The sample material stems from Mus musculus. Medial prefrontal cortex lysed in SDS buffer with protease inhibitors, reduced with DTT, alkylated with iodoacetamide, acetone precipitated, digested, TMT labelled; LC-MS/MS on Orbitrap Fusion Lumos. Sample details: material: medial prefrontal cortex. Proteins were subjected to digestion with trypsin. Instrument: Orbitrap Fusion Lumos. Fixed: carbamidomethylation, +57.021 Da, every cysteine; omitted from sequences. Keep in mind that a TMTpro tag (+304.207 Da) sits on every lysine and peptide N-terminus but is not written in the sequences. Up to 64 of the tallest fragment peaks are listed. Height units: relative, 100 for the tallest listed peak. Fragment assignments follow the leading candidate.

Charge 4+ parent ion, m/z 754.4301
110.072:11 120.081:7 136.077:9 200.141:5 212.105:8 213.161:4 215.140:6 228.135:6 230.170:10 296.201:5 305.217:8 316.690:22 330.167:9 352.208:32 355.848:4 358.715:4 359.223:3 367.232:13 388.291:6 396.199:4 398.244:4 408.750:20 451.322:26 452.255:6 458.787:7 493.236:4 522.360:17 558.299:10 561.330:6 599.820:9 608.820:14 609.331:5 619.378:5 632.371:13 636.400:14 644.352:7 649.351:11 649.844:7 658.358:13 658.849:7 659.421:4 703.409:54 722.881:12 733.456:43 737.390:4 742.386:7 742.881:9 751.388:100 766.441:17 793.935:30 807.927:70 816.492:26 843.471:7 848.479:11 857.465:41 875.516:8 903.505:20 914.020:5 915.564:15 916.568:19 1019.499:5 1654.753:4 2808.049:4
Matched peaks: 451.322 y1; 522.360 y2; 636.400 y3; 733.456 y4; 367.232 y4(2+); 848.479 y5; 766.441 b4; 903.505 b5; 452.255 b5(2+); 558.299 b7(2+); 608.820 b8(2+); 658.358 b9(2+); 722.881 b10(2+); 751.388 b11(2+); 807.927 b12(2+); 857.465 b13(2+); 914.020 b14(2+); 619.378 y3-NH3; 358.715 y4-NH3(2+); 599.820 b8-H2O(2+); 649.351 b9-H2O(2+); 649.844 b9-NH3(2+); 742.386 b11-H2O(2+); 742.881 b11-NH3(2+); 200.141 int(LN-CO); 212.105 int(PN); 213.161 int(LV); 228.135 int(LN); 330.167 int(TVE); 110.072 imm(H); 136.077 imm(Y); 305.217 tag ion
ID: YALNHPDTVEGLVLINIDPNAK (confident)
Mods: only the fixed ones
Molecular formula: C124[13C]14H222N30[15N]4O40
Monoisotopic mass: 3013.6734 Da
Mass error: +5.9 ppm
Cleavages seen: 15 of 21
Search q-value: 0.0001
Observed mass: 3013.691 Da